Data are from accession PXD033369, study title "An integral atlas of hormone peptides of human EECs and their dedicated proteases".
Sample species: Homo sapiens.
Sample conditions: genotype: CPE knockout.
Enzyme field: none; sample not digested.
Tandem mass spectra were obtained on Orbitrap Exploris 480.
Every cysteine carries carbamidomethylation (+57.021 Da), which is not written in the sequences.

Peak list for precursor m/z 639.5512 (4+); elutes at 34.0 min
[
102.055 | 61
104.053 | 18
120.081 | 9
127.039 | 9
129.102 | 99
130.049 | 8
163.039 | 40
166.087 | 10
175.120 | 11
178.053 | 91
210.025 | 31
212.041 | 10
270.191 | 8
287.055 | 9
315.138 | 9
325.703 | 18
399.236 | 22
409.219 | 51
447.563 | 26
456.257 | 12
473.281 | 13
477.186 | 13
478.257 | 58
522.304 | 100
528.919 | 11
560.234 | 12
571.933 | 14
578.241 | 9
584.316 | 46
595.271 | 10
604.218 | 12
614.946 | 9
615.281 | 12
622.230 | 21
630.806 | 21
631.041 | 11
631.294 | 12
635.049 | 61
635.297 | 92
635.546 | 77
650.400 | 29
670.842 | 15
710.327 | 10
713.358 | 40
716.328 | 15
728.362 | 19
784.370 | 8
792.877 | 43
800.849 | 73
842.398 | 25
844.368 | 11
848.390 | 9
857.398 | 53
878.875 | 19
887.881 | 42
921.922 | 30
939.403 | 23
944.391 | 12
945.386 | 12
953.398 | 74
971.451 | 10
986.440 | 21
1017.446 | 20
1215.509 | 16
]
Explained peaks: immonium E (102.055), immonium M (104.053), immonium F (120.081), y1 (175.120), b2 (270.191), y5^2+ (325.703), b3 (399.236), y3 (409.219), y11^3+ (447.563), b4 (456.257), y8^2+ (478.257), y4 (522.304), y13^3+ (528.919), y14^3+ (571.933), b5 (584.316), y15^3+ (614.946), y15^3+ isotope (615.281), prec-H2O^4+ (635.049), prec-NH3^4+ (635.297), prec-NH3^4+ isotope (635.546), y5 (650.400), y11^2+ (670.842), b6 (713.358), b18^3+ (716.328), y12^2+ (728.362), y13-NH3^2+ (784.370), y13^2+ (792.877), b13^2+ (800.849), b7 (842.398), b14^2+ (844.368), y14-H2O^2+ (848.390), y14^2+ (857.398), b15-H2O^2+ (878.875), b15^2+ (887.881), y15^2+ (921.922), b16-H2O^2+ (944.391), b16^2+ (953.398), b8 (971.451), y16^2+ (986.440), b17^2+ (1017.446), b10 (1215.509)
Top hit: RLEGQEEEEDNRDSSMKLSFR
Assignment confidence: near certain, 99%
Other possibilities: none
Modified residues: none | Calculated mass: 2554.1718 Da | Precursor error: +1.5 ppm | Matched intensity: 72% | Cleavages seen: 16 of 20 | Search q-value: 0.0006 | Protein match: Chromogranin-A (CHGA, P10645) | Protein's organism: Homo sapiens | Order not fixed by the main ion series: R1-L2, N11-D13, S19-F20